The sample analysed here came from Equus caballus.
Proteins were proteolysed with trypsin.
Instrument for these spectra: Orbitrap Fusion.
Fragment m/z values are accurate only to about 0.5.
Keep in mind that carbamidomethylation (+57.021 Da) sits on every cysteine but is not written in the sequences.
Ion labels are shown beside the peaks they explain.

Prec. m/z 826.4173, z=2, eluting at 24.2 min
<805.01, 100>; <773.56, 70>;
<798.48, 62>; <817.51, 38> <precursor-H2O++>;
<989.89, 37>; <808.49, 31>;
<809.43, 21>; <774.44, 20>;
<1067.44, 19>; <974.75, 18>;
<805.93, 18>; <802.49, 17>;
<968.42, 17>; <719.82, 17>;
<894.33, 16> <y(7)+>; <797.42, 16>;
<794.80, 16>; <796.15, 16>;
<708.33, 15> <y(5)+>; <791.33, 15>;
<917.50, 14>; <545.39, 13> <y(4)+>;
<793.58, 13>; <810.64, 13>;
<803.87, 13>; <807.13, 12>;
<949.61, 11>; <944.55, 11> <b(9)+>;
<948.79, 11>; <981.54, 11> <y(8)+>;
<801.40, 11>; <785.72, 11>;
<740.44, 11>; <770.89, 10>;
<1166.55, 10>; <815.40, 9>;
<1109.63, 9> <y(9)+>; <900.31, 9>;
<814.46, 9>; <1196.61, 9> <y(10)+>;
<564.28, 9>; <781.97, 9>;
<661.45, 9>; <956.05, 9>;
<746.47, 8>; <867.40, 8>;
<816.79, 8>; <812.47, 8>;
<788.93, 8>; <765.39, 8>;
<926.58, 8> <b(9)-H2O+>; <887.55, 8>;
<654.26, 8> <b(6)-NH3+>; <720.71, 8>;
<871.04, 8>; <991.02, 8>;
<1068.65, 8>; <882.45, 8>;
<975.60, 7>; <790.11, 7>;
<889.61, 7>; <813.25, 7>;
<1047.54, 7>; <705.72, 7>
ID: ELVNSQSSVYEIQR (highly likely)
Mods: none
Chemical formula: C70H114N20O26
Error: -0.8 ppm
Matched intensity: 14%
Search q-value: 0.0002
Organism: Equus caballus
Neutral mass: 1650.820 Da